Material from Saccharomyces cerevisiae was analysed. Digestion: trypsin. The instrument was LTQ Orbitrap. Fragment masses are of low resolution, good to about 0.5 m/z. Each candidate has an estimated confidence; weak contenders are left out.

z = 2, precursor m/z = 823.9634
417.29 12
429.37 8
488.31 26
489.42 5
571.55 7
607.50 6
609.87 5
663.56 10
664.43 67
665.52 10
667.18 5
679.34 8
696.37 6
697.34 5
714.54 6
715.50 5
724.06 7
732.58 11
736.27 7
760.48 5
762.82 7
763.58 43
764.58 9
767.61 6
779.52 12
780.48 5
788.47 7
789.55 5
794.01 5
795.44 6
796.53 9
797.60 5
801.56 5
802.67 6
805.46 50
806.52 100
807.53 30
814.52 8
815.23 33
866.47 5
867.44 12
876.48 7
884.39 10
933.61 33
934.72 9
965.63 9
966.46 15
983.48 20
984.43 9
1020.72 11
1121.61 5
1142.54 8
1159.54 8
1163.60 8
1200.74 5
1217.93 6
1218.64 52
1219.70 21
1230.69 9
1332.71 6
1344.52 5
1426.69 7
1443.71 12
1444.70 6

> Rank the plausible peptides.
ISNNPTSGIVGLANVGK(+6) (99%)

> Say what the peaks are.
b4 at 429.37 | y6 at 607.50 | y13^2 at 609.87 | y7 at 664.43 | y7 13C at 665.52 | y14^2 at 667.18 | b7-H2O at 696.37 | b7 at 714.54 | y15^2 at 724.06 | y8 at 763.58 | y8 13C at 764.58 | y16^2 at 767.61 | precursor-H2O^2 at 815.23 | b9-H2O at 866.47 | b9-NH3 at 867.44 | y9 at 876.48 | b9 at 884.39 | y10 at 933.61 | y10 13C at 934.72 | b10-H2O at 965.63 | b10-NH3 at 966.46 | b10 at 983.48 | b10 13C at 984.43 | y11 at 1020.72 | y12 at 1121.61 | y13-H2O at 1200.74 | y13 at 1218.64 | y13 13C at 1219.70 | y14 at 1332.71